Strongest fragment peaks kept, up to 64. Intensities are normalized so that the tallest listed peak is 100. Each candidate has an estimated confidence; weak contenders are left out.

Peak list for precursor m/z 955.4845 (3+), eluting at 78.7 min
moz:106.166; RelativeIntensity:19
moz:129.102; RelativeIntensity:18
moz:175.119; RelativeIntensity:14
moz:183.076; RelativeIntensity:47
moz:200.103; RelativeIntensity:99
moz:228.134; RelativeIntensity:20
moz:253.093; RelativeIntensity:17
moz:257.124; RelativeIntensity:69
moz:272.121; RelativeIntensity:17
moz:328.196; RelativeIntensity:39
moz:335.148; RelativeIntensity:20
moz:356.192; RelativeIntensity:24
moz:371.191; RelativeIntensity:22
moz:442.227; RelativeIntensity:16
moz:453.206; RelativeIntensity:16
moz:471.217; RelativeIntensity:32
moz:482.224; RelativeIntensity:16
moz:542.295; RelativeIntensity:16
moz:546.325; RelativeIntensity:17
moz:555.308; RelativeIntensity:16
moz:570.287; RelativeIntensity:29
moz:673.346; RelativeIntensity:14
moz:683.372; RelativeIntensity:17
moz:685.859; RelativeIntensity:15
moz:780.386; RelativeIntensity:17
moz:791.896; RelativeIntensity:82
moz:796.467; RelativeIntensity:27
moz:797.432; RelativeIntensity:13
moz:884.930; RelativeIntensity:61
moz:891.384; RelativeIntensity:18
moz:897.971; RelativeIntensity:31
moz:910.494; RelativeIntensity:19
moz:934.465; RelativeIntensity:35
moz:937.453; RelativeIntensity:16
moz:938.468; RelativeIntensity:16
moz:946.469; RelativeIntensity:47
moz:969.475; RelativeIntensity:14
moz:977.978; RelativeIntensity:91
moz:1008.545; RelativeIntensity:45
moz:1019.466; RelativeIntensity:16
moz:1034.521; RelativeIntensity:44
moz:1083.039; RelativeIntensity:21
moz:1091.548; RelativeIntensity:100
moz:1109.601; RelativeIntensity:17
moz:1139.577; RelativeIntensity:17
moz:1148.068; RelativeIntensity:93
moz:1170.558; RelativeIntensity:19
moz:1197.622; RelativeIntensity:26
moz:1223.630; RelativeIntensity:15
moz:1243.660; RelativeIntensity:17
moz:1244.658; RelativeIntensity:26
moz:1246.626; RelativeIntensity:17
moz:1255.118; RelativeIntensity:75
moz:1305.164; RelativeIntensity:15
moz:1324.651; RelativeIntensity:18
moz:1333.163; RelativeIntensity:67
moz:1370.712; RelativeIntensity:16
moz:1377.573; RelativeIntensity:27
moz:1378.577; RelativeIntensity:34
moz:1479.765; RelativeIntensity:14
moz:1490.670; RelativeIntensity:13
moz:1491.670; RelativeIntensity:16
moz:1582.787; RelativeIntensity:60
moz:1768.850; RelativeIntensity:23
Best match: AQGVDVINLSVGEPDFNTPDHIKEAAK - firm
Mods: none
Theoretical neutral mass: 2863.4352 Da
Error: -1.2 ppm
Cleavages seen: 17 of 26
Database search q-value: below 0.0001
Precursor neutral mass: 2863.432 Da
Identified fragments:
129.10  y1-H2O
183.08  b2-NH3
200.10  b2
228.13  internal IN
253.09  internal DH
257.12  b3
272.12  internal GVD
328.20  a4
356.19  b4
371.19  internal GVDV
442.23  internal DVIN
453.21  b5-H2O
471.22  b5
542.30  a6
546.33  y5
555.31  y10++
570.29  b6
683.37  b7
685.86  y12++
780.39  b8-NH3
791.90  y14++
796.47  y7
884.93  y16++
910.49  b9
934.47  y17++
969.48  y18-NH3++
977.98  y18++
1008.55  y9
1034.52  y19++
1083.04  y20-NH3++
1091.55  y20++
1109.60  y10
1139.58  y21-NH3++
1148.07  y21++
1197.62  y22++
1223.63  y11
1246.63  y23-NH3++
1255.12  y23++
1324.65  y25-NH3++
1333.16  y25++
1370.71  y12
1582.79  y14
1768.85  y16

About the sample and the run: The proteins underwent trypsin digestion. Peptides were fragmented with HCD and the spectra were recorded on Orbitrap Exploris 480.